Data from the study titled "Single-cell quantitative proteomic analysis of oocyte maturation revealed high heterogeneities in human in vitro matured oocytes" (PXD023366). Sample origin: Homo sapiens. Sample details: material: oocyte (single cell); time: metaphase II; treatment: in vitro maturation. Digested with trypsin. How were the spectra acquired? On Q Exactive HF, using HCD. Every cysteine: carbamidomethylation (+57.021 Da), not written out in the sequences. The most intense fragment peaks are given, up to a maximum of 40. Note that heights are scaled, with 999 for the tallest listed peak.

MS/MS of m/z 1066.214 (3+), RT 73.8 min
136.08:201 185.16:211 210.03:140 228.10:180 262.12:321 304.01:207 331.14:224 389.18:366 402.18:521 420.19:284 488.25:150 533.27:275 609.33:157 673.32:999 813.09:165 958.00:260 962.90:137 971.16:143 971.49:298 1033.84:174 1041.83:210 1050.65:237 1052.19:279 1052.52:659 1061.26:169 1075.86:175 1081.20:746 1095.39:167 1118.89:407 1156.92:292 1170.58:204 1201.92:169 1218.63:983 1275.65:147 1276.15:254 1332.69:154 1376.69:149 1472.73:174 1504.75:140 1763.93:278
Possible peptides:
1) NFSAIIN[+0.9840]PPQACILAIGASEDKLVPADNEK | 0.45
2) NFSAIINPPQACILAIGASEDKLVPADNEK as its M+1 isotope | 0.10
3) other | 0.45
The 1 Da shift has two readings: isotope or deamidation.
What each peak is, assuming the first: 673.32 is y6, 1218.63 is y23^2+, 402.18 is b4-H2O, 262.12 is b2, 420.19 is b4, 1763.93 is b17-H2O, 533.27 is b5, 1276.15 is y24^2+, 331.14 is b3-H2O, 1472.73 is y14, 1332.69 is y25^2+